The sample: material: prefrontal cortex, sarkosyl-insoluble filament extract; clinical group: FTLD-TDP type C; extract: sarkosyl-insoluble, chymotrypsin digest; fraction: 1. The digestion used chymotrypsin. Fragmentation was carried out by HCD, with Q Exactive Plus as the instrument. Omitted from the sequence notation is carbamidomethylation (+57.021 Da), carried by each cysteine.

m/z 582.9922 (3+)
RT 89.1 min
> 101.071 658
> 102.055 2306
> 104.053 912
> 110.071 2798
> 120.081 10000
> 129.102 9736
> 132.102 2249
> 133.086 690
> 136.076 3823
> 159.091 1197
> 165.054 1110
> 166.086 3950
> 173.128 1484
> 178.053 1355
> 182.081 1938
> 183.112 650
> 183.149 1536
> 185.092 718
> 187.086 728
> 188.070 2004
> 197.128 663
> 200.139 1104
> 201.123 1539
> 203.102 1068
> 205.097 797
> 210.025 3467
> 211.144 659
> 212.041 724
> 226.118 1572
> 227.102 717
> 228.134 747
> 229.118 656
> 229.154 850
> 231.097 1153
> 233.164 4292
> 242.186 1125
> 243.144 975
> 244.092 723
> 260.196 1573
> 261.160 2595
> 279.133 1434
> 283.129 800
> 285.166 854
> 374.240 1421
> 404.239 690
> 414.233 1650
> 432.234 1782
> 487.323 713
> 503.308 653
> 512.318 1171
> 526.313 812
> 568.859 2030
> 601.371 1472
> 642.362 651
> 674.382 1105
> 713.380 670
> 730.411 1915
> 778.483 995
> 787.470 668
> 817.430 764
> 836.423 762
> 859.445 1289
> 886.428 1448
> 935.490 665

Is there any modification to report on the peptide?
Affirmative: deamidation on N5.

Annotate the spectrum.
102.055 -> immonium E, 120.081 -> immonium F, 132.102 -> y1, 233.164 -> a2, 242.186 -> y2-H2O, 260.196 -> y2, 261.160 -> b2, 374.240 -> b3, 414.233 -> internal-LKN[+0.9840]G, 487.323 -> y4, 601.371 -> y5, 674.382 -> b6, 713.380 -> y6-NH3, 730.411 -> y6, 787.470 -> b7, 817.430 -> y14++, 859.445 -> y7

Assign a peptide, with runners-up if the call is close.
{"IFLKN[+0.9840]GITEENLNKL": "probable, 90%"}

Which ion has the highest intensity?
m/z: 120.081 | Ion: immonium F | Description: the immonium ion of phenylalanine

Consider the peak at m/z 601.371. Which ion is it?
The m/z 601.371 peak is y5, meaning the last 5 residues (NLNKL), charge 1+.

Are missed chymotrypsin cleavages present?
3 left uncut: after F2, L3 and L12.

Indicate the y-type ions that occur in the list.
y1, y2, y4, y5, y6, y7 and y14.